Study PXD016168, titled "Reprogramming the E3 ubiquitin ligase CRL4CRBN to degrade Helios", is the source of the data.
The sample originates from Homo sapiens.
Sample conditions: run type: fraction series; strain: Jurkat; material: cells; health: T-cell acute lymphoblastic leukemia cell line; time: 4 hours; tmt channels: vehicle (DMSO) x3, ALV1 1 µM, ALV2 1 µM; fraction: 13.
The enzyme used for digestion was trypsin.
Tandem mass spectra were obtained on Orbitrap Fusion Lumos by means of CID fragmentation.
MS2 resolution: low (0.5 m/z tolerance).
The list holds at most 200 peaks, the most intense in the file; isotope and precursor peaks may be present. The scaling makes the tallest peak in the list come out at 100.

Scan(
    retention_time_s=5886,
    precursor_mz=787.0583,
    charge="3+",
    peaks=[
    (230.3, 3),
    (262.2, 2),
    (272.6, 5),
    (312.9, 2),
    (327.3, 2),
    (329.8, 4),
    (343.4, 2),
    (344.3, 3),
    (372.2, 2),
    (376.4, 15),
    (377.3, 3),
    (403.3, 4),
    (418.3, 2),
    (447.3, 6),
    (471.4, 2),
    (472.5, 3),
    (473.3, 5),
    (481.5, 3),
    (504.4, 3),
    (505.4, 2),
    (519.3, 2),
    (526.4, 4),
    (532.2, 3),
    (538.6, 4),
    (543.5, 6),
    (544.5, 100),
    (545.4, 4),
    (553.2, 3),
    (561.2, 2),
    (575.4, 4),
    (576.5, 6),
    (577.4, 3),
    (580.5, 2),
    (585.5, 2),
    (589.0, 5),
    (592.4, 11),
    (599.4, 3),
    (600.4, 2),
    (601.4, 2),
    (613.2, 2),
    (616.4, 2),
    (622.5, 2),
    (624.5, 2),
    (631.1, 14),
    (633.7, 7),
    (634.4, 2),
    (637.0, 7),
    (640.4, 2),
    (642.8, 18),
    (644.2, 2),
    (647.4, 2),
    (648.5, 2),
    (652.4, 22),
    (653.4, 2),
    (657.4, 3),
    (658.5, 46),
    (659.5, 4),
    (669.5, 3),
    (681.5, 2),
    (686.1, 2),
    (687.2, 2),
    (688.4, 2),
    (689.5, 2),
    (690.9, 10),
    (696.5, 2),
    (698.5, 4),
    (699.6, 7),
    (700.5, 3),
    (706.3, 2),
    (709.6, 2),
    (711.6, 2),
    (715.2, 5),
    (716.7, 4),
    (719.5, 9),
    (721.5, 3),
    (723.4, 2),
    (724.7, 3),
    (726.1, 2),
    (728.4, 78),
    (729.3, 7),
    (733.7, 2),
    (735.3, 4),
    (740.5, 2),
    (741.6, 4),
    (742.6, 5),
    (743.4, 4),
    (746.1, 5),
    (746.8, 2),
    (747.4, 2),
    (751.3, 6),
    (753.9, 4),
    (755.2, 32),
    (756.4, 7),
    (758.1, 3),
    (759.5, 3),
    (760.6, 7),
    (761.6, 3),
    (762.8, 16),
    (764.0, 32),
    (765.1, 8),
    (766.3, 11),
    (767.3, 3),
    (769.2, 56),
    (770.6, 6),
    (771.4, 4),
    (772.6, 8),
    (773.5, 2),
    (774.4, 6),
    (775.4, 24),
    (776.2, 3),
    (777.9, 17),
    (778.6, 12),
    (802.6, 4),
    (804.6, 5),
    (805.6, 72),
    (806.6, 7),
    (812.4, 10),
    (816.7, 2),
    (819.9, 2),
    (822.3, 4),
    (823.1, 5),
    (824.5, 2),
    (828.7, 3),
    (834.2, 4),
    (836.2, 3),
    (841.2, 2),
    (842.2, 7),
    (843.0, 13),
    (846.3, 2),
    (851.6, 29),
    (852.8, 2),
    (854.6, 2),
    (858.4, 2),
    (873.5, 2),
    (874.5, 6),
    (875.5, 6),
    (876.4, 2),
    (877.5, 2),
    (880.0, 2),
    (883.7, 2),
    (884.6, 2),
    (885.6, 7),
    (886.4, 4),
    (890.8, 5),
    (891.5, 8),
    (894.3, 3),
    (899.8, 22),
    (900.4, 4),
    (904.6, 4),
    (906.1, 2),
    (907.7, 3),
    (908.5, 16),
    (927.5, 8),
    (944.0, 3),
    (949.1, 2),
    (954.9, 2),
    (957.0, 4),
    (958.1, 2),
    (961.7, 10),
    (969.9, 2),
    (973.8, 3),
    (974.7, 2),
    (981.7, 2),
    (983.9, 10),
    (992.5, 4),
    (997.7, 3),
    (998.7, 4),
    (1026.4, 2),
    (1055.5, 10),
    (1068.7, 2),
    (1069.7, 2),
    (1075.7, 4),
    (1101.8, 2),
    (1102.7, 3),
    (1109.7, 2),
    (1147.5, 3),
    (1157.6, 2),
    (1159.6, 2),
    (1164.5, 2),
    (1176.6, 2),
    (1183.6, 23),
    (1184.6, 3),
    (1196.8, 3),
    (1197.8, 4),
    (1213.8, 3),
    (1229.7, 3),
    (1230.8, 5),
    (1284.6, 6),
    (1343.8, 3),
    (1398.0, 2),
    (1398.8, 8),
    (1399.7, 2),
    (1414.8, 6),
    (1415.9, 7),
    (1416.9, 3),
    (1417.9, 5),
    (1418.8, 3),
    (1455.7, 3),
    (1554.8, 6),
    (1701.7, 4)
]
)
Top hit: [+229.1629]-C[+57.0215]YVC[+57.0215]DQQTNGVFNPAK[+229.1629]
P(correct): 99%
Chemical formula: C96[13C]8H161N25[15N]2O31S2
Precursor error: +1.2 ppm
Cleavages seen: 13 of 15
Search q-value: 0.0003
Protein's organism: Homo sapiens
Order taken from the database: C1-V3
Ions assigned:
ion	m/z
y3+	544.5
b10++	728.4
y5+	805.6
b11-H2O++	769.2
y4+	658.5
b12++	851.6
b7+	1183.6
b13-H2O++	899.8
b3+	652.4
b8++	642.8
b11++	777.9
b13++	908.5
y1+	376.4
b7++	592.4
y7+	961.7
b6+	1055.5
b9-H2O++	690.9
b4+	812.4
b10-H2O++	719.5
b9+	1398.8
b5+	927.5
y5+ isotope	806.6
b8+	1284.6
b11+	1554.8
y2+	447.3
y8+	1075.7
y6+	904.6
y3+ isotope	545.4
y4+ isotope	659.5
b7+ isotope	1184.6
y1+ isotope	377.3
b10+	1455.7
y9+	1176.6
b9+ isotope	1399.7
b3+ isotope	653.4